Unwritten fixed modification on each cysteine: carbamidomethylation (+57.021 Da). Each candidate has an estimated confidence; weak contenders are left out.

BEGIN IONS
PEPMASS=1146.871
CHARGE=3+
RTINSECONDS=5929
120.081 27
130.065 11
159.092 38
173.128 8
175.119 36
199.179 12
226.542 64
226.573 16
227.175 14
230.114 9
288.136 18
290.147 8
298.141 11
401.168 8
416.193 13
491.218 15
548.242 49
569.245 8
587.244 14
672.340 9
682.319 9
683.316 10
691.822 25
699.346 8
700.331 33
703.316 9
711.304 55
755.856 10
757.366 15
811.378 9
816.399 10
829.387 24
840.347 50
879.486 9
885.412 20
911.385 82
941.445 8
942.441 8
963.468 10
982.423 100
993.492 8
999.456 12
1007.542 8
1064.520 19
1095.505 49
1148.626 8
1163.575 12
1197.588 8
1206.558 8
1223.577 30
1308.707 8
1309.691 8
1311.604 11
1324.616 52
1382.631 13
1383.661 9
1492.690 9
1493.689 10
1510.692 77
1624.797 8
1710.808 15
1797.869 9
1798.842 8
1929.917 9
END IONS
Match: WNGDIIGQGGPTNAEFASIWTQLAAEYGSNDR
Reliability: very strong, 99%
Formula: C151H220N42O51
Share of listed intensity explained: 59%
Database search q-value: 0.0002
Residues whose order the peaks leave open: W1-I6, G7-G9, G10-E15, F16-A17, S18-I19, Q22-L23, S29-N30
Fragment annotation: imm(F) 120.081, imm(W) 159.092, y1 175.119, int(II-CO) 199.179, int(II) 227.175, int(TQ) 230.114, int(WT) 288.136, y2 290.147, int(WTQ) 416.193, y4 491.218, y5 548.242, b6-NH3 682.319, b6 699.346, y6 711.304, y13^2 755.856, y7 840.347, y8 911.385, b9 941.445, b9 M+1 942.441, y9 982.423, y11 1223.577, y12 1324.616, b15-H2O 1492.690, b15-H2O M+1 1493.689, b15 1510.692, y15 1710.808

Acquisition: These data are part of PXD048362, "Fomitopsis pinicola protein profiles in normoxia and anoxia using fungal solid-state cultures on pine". Sample from Fomitopsis pinicola. Cleavage enzyme: trypsin. The experiment used Orbitrap Exploris 480 as its mass spectrometer.